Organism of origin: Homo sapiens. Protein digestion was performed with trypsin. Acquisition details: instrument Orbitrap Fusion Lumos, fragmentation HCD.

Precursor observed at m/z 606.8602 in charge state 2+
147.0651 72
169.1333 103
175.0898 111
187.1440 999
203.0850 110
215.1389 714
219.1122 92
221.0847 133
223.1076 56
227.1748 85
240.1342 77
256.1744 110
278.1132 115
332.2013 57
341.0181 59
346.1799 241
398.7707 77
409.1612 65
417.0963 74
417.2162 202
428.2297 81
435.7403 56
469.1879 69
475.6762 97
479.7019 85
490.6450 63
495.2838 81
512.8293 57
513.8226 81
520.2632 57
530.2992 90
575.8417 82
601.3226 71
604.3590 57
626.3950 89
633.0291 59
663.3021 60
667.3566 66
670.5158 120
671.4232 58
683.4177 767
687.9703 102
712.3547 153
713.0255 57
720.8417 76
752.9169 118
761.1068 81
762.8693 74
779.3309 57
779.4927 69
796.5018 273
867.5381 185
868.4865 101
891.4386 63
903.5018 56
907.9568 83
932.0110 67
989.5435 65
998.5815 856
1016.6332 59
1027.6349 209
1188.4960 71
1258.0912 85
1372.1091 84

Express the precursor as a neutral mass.
Mass (neutral) 1211.706 Da, computed as (m/z − 1.00728) × 2.

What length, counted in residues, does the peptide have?
Length: 12 residues.

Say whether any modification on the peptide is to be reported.
Yes, it has a heavy SILAC label on K12.

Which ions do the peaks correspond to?
256.1744 [y2+]; 626.3950 [y6+]; 683.4177 [y7+]; 796.5018 [y8+]; 867.5381 [y9+]; 998.5815 [y10+]; 215.1389 [b2+]; 346.1799 [b3+]; 417.2162 [b4+]; 530.2992 [b5+]; 187.1440 [a2+]; 175.0898 [internal MA-CO]; 203.0850 [internal MA]

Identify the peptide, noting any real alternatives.
TLMALGSLAVTK[Label:13C(6)15N(2)]
Reliability: 99%

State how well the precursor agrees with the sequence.
Calc. m/z 606.8592, error +1.6 ppm.

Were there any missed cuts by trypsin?
Missed cleavages: none.

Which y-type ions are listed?
y2, y6, y7, y8, y9 and y10.

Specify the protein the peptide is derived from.
Transgelin (TAGLN, Q01995), residues 129 to 140.